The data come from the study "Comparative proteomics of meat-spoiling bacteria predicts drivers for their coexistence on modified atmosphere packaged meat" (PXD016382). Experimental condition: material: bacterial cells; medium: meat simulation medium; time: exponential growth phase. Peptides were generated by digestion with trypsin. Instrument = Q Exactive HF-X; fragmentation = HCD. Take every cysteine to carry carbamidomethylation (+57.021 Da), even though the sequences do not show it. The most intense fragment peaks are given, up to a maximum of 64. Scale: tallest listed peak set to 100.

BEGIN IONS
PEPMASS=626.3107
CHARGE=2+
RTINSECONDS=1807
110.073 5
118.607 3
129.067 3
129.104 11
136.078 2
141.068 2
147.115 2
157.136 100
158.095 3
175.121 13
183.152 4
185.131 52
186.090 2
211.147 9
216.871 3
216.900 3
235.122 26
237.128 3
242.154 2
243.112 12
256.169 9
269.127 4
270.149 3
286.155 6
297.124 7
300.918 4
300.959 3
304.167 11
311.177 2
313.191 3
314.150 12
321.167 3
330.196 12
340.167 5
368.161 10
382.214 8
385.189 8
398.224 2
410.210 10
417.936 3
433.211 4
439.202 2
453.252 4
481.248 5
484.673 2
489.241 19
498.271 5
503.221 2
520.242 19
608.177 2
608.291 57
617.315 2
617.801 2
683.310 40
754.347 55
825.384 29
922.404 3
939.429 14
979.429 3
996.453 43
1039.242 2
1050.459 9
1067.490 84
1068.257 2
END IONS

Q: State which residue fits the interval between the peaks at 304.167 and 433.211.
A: The interval measures 129.044 and matches glutamate (E), residue mass 129.043.

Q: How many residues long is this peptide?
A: 12 amino acid residues.

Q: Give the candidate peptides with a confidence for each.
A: AIAGNAAYSEER (confidence 99%)

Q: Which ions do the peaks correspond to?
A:
129.067	internal AG
136.078	immonium Y
157.136	a2
158.095	y1-NH3
175.121	y1
185.131	b2
186.090	internal NA
242.154	internal IAG
243.112	internal AGN
256.169	b3
286.155	y2-H2O
304.167	y2
313.191	b4
314.150	internal AGNA
410.210	b5-NH3
433.211	y3
481.248	b6-NH3
498.271	b6
503.221	y4-NH3
520.242	y4
617.801	p-NH3^2
683.310	y5
754.347	y6
825.384	y7
922.404	y8-NH3
939.429	y8
979.429	y9-NH3
996.453	y9
1050.459	y10-NH3
1067.490	y10